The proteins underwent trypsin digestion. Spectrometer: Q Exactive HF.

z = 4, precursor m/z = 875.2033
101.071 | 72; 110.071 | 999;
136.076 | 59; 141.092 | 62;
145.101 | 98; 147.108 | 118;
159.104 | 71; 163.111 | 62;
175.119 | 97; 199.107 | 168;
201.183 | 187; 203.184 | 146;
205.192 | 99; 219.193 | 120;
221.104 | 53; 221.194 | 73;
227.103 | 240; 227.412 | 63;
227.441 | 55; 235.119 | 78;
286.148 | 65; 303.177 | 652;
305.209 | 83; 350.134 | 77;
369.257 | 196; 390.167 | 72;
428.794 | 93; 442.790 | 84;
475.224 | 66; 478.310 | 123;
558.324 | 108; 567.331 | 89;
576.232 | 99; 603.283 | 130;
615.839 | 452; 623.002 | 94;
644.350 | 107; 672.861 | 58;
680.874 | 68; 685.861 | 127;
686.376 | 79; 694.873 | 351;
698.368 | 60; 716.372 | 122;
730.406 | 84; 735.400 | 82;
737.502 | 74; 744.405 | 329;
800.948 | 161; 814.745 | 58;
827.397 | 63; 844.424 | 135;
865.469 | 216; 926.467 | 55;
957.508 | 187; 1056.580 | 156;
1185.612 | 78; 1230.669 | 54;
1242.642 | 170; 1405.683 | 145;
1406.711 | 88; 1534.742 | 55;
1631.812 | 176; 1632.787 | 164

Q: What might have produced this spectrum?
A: (itraq8)-K(itraq8)FAC(cam)N(deam)GTVIEHPEYGEVIQLQGDQR
Certainty: confident, 99%
Competing matches: nothing close

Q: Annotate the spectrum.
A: 101.071 (Imm-Q), 110.071 (Imm-H), 136.076 (Imm-Y), 175.119 (y1), 199.107 (internal-PE-CO), 227.103 (internal-PE), 235.119 (internal-HP), 286.148 (y2-NH3), 303.177 (y2), 305.209 (cleaved tag), 350.134 (internal-EYG), 369.257 (b1++), 390.167 (internal-PEY), 442.790 (b2++), 475.224 (y4), 478.310 (b3++), 558.324 (b4++), 603.283 (y5), 615.839 (b5++), 623.002 (b11+++), 644.350 (b6++), 685.861 (b7-H2O++), 694.873 (b7++), 698.368 (b13+++), 716.372 (y6), 735.400 (b8-H2O++), 737.502 (b1), 744.405 (b8++), 800.948 (b9++), 814.745 (b16+++), 827.397 (y7-NH3), 844.424 (y7), 865.469 (b10++), 957.508 (y8), 1056.580 (y9), 1185.612 (y10), 1230.669 (b5), 1242.642 (y11), 1405.683 (y12), 1534.742 (y13), 1631.812 (y14)

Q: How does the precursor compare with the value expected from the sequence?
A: The theoretical value, m/z 875.2040, yields a relative error of -0.8 ppm.

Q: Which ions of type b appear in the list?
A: b1, b2, b3, b4, b5, b6, b7, b8, b9, b10, b11, b13 and b16.